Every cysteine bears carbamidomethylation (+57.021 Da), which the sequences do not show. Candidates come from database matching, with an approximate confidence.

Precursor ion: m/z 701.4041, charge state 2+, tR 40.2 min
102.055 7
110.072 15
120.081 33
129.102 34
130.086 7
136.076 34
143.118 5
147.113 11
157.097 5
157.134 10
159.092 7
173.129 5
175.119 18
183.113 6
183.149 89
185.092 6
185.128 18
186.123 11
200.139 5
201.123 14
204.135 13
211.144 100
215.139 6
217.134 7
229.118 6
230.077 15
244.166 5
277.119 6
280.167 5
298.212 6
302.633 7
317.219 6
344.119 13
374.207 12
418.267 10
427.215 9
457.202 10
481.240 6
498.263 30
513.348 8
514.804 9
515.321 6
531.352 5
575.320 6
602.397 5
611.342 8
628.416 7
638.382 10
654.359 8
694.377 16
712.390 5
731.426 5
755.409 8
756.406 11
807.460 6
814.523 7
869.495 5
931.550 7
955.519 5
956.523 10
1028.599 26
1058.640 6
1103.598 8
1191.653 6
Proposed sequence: PLYPSLEALTIGK [almost certain, 99%]
PTMs: none
Molecular formula: C66H108N14O19
Theoretical neutral mass: 1400.7915 Da
Backbone bonds with an ion: 9 of 12
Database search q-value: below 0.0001
Protein match: Syndecan binding protein syntenin (EmuJ_000453900, A0A068Y2H8)
Position in protein: 2-14
Neutral mass: 1400.794 Da
Residues the ladder does not order: P1-L2, S5-L6, E7-A8
Marked peaks:
mz,ion
102.055,imm(E)
129.102,y1-18
130.086,y1-17
136.076,imm(Y)
147.113,y1
157.097,int. PS-28
157.134,int. AL-28
173.129,int. SL-28
183.113,int. SL-18
183.149,a2
185.092,int. PS
185.128,int. AL
186.123,y2-18
201.123,int. SL
204.135,y2
211.144,b2
215.139,int. LT
317.219,y3
374.207,b3
418.267,y4
514.804,y10^2
531.352,y5
611.342,int. PSLEAL
731.426,y7
931.550,y9
1028.599,y10
1191.653,y11

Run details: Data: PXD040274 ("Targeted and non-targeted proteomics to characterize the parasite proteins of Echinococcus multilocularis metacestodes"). Sampled organism(s): Echinococcus multilocularis. Proteolytic enzyme: trypsin. Fragmentation type: HCD.